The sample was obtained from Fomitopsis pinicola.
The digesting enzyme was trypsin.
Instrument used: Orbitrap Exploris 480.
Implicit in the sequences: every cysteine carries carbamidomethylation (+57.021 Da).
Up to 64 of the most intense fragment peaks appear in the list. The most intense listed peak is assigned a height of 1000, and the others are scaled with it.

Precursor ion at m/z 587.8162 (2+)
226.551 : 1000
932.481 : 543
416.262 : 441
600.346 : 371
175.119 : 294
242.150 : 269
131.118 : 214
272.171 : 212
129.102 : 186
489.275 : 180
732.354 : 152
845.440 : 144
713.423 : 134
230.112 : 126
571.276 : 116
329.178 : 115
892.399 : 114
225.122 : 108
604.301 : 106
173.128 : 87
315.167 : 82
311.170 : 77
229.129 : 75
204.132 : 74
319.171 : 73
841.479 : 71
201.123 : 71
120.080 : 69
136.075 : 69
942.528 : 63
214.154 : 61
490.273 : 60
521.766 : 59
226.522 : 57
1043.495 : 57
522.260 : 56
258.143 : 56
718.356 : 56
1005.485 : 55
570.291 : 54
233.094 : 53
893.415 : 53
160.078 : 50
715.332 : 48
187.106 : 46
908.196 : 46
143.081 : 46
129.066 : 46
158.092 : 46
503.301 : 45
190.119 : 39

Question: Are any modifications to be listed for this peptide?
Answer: Nope.

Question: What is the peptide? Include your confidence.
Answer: MTTQLPSQIR 99%

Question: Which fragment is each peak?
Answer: y1-NH3 = 158.092, y1 = 175.119, b2 = 233.094, y3 = 416.262, y4 = 503.301, y5 = 600.346, y6 = 713.423, y7 = 841.479, y8 = 942.528
Probably mixed in: LQSIQDAVSGR, 2+, precursor 587.31. Ions: b2 = 242.150, y3 = 319.171, b3 = 329.178, y5 = 489.275, y6 = 604.301, y8 = 845.440, y9 = 932.481